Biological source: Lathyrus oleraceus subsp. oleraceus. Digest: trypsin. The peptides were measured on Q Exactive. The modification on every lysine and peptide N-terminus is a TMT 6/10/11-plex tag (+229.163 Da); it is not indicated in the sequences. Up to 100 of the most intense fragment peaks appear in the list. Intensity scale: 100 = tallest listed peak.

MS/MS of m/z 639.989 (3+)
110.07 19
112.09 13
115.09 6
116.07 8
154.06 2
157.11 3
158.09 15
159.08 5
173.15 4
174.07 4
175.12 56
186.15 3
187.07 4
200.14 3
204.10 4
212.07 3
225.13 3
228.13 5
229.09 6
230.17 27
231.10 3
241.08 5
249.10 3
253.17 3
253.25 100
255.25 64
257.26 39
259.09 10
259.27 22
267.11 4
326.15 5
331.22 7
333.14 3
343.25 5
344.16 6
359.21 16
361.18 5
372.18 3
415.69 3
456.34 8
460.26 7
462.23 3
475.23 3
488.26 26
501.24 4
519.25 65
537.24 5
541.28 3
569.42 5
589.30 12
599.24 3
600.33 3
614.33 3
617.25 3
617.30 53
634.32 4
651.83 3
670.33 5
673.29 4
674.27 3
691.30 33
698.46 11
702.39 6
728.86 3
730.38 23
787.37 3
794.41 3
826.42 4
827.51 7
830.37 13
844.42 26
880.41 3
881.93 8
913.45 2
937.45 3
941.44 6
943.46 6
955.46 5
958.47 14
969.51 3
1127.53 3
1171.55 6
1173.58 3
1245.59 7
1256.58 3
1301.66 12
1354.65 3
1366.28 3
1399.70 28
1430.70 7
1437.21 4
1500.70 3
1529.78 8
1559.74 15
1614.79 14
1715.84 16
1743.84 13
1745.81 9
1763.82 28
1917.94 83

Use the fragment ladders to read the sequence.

The 3+ precursor at m/z 639.989 corresponds to a neutral mass of 1916.945 Da.

y ladder (C-terminus first), start = water + proton (19.018):
y1 175.12: +156.10 = R
y 361.18: +186.06 = possibly W, or A + D, or E + G (order not shown)
y 462.23: +101.05 = T
y 519.25: +57.02 = G
y 691.30: +172.05 = possibly D + G (order not shown)
y 1301.66: +610.36 = residues not identified by this step
y 1430.70: +129.04 = E
y 1559.74: +129.04 = E
From: last y ion; to: whole peptide (MH+); difference: 358.21 = E with the terminal +229.16

b series, reading in from the N-terminus, initial value a proton (1.007):
b1 359.21: +358.20 = E with the terminal +229.16
b2 488.26: +129.05 = E
b3 617.30: +129.04 = E
b4 730.38: +113.08 = L/I
b5 844.42: +114.04 = N
b6 958.47: +114.05 = N
b 1399.70: +441.23 = residues not identified by this step
b 1614.79: +215.09 = possibly N + T, or Q + S (order not shown)
b 1743.84: +129.05 = E
From the last b ion to the whole peptide (MH+, less water): 156.10 = R

Given the precursor mass, the b ion at 958.47 and the y ion at 691.30 break bonds that are 269.19 apart: possibly L/I + R (order not shown)
Given the precursor mass, the b ion at 1614.79 and the y ion at 361.18 break bonds that are 57.01 apart: G

Result: EEELNN<gap 269.19><gap 172.05>GTGER, incomplete where a mass is shown. L = Leu or Ile.

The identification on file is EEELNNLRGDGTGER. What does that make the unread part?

LR weighs 269.185, for the gap of 269.19.
GD weighs 172.048, for the gap of 172.05.
Total: 1916.939 Da calculated, 1916.945 Da from the precursor.

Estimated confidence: 99%
Identified fragments: {"y1": 175.12, "y3": 361.18, "y4": 462.23, "y5": 519.25, "y7": 691.30, "y12": 1301.66, "y13": 1430.70, "y14": 1559.74, "b1": 359.21, "b2": 488.26, "b3": 617.30, "b4": 730.38, "b5": 844.42, "b6": 958.47, "b8^2+": 614.33, "b10": 1399.70, "b11^2+": 728.86, "b13": 1614.79, "b14": 1743.84, "y1-H2O": 157.11, "y1-NH3": 158.09, "y3-NH3": 344.16, "y5-H2O": 501.24, "y6-NH3": 617.25, "y7-H2O": 673.29, "y7-NH3": 674.27, "y8-NH3": 830.37, "y8-NH3^2+": 415.69, "y9-NH3": 943.46, "y11-NH3": 1171.55, "b5-H2O": 826.42, "b6-NH3": 941.44, "a1": 331.22, "a2": 460.26, "a3": 589.30, "a4": 702.39, "a14": 1715.84, "prec": 1917.94, "int GT": 159.08, "int GE": 187.07, "int LN-CO": 200.14, "int LN": 228.13, "int NN": 229.09, "int EE-CO": 231.10, "int EE-H2O": 241.08, "int EE": 259.09, "int EEL": 372.18, "R-NH3 immonium": 112.09, "cleaved tag": 230.17}